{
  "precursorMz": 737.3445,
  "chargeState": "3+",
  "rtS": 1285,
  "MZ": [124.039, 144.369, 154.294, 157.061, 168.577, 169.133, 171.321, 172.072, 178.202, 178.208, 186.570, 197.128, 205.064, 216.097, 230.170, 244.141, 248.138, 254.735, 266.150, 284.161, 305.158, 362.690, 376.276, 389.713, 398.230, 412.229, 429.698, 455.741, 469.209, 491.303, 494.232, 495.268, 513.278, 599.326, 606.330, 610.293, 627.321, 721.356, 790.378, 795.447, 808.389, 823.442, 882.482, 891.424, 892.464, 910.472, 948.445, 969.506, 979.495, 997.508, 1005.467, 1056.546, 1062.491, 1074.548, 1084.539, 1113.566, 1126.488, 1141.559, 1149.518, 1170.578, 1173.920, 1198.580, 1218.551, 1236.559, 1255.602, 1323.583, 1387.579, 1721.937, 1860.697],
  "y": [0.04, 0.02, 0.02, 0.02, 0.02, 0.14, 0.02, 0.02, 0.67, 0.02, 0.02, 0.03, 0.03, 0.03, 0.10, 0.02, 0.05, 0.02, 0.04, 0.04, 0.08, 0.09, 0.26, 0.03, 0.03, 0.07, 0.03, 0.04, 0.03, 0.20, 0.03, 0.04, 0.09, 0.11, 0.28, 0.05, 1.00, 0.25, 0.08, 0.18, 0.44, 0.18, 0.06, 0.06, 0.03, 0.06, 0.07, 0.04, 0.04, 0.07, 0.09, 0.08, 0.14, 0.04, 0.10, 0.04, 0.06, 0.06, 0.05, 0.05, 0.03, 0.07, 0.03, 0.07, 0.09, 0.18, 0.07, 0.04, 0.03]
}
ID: RSPATNPVSSSGGGM(+15.99)SDDDK(+229.16)
Estimated confidence: 0.99
Lower-ranked matches: none found
Modified residues: oxidation on M15 and a TMT 6/10/11-plex tag on K20; Molecular formula: C84[13C]4H145N26[15N]O37S; Matched intensity: 83%; Cleavages seen: 17 of 19; Protein: Conserved oligomeric Golgi complex subunit 2 (Cog2, Q921L5); Taxon: Mus musculus; Measured neutral mass: 2209.012 Da; Order not fixed by the main ion series: R1-S2, P3-A4
Assignments: 376.276 (y1), 491.303 (y2), 606.330 (y3), 721.356 (y4), 808.389 (y5), 1126.488 (y9), 1387.579 (y12), 244.141 (b2), 412.229 (b4), 513.278 (b5), 627.321 (b6), 362.690 (b7++), 823.442 (b8), 910.472 (b9), 455.741 (b9++), 997.508 (b10), 1084.539 (b11), 1141.559 (b12), 1198.580 (b13), 1255.602 (b14), 790.378 (y5-H2O), 891.424 (y6-CH4SO), 469.209 (y6-H2O++), 948.445 (y7-CH4SO), 1005.467 (y8-CH4SO), 1062.491 (y9-CH4SO), 1149.518 (y10-CH4SO), 1236.559 (y11-CH4SO), 1323.583 (y12-CH4SO), 495.268 (b5-H2O), 248.138 (b5-H2O++), 610.293 (b6-NH3), 305.158 (b6-H2O++), 892.464 (b9-H2O), 979.495 (b10-H2O), 599.326 (a6), 795.447 (a8), 882.482 (a9), 969.506 (a10), 1056.546 (a11), 1113.566 (a12), 1170.578 (a13), 169.133 (int PV-CO), 172.072 (int GGG), 197.128 (int PV), 205.064 (int GM(+15.99)), 216.097 (int TN), 266.150 (int PVS-H2O), 284.161 (int PVS), 230.170 (whole tag)

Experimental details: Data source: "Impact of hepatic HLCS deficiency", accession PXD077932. Organism: Mus musculus. The sample: run type: fraction series; material: liver; genotype: Hlcs floxed; time: 24 h fasted; tmt mix: eGFP-injected control and iCre-injected Hlcs liver knockout; fraction: 17. Proteins were subjected to digestion with trypsin. Instrument used: Orbitrap Fusion Lumos. Fragmentation used: HCD.